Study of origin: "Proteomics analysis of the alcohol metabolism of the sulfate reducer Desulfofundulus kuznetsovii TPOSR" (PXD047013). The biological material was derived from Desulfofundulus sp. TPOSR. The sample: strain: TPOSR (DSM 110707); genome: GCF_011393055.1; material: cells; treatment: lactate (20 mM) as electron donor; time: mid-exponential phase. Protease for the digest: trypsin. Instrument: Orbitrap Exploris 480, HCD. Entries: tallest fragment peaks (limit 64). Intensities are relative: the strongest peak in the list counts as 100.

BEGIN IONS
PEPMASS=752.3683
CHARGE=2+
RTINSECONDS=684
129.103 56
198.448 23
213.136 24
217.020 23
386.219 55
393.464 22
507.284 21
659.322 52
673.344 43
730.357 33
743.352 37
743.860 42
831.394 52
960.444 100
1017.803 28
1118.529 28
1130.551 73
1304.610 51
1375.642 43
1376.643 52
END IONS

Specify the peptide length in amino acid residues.
Residue count: 14.

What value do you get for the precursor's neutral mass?
1502.722 Da = 2 × (m/z − 1.00728).

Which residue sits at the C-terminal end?
R, that is, arginine.

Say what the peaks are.
y(3) (386.219), y(6) (659.322), y(7) (730.357), y(8) (831.394), y(9) (960.444), y(11) (1130.551), y(12) (1304.610), y(13) (1375.642), b(6) (673.344), b(11) (1118.529), parent-H2O(2+) (743.352), parent-NH3(2+) (743.860), y(13) isotope (1376.643)

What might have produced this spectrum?
KAC[Propionamide]GIETASGEPNR
How sure: confident, 99%

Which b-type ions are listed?
b6 and b11.

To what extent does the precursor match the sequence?
Expected m/z 752.3646; deviation +4.9 ppm.

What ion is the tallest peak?
Assignment for m/z 960.444: y(9), i.e. the last 9 residues (ETASGEPNR), charge 1+.

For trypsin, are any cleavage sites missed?
1; cleavage was missed after K1.